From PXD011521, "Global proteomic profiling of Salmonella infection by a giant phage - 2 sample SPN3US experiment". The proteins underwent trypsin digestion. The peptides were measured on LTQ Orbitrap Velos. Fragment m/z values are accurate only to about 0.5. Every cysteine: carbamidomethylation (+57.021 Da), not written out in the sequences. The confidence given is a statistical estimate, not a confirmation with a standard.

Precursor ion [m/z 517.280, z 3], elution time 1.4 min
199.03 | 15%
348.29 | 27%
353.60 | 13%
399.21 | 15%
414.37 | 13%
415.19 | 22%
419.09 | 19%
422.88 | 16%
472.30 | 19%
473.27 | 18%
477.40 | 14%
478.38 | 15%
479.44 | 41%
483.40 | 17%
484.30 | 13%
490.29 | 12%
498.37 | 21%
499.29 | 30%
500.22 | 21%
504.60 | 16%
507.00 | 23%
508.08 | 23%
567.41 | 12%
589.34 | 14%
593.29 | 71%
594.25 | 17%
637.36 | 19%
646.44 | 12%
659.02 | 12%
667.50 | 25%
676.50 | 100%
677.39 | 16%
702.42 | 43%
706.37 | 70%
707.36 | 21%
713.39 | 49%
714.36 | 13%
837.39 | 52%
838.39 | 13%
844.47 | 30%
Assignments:
y4 478.38
y5 593.29
y6 706.37
y7 837.39
y7++ 419.09
y8++ 483.40
y12++ 676.50
b2 199.03
b7 713.39
b8 844.47
b8++ 422.88
b9++ 479.44
b13++ 702.42
y12-H2O++ 667.50
b6-H2O 567.41
b7-H2O++ 348.29
y5 isotope 594.25
y6 isotope 707.36
b7 isotope 714.36
y7 isotope 838.39
Interpretation: VVITATQMLDSMIK
Probability: 99%
Formula: C67H120N16O21S2; Calculated monoisotopic mass: 1548.8255 Da; Share of listed intensity explained: 66%; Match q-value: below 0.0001; Measured neutral mass: 1548.818 Da; Order not shown by the fragments: I3-T6, S11-I13